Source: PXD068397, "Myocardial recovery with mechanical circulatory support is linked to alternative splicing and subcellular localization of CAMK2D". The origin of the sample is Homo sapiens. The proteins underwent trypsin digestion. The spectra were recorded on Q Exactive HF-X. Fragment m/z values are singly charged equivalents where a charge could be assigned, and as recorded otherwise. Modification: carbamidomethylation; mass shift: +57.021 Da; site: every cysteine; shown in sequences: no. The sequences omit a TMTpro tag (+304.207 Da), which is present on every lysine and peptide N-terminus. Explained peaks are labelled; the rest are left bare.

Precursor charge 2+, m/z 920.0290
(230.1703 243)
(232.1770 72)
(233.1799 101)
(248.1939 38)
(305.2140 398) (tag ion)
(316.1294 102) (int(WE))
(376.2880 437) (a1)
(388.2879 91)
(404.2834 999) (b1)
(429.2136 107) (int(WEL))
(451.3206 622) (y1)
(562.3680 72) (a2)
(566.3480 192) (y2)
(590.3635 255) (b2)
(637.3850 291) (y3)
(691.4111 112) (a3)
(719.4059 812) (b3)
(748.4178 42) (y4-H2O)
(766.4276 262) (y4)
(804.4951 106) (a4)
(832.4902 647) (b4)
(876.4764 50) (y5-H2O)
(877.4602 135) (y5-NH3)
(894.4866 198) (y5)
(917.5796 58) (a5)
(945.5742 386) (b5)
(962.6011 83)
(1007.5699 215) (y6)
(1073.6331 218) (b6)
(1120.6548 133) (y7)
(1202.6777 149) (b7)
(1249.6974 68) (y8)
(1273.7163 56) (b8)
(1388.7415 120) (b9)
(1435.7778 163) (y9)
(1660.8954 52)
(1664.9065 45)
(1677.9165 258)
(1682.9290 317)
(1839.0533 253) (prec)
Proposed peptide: VWELLQEADK
Probability correct: 99%
Modifications: only the fixed ones; Monoisotopic mass: 1838.0435 Da; Share of listed intensity explained: 86%; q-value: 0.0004; Source protein: Coiled-coil domain-containing protein 141 (CCDC141, Q6ZP82); Taxon: Homo sapiens; Neutral mass: 1838.043 Da; Order not fixed by the main ion series: none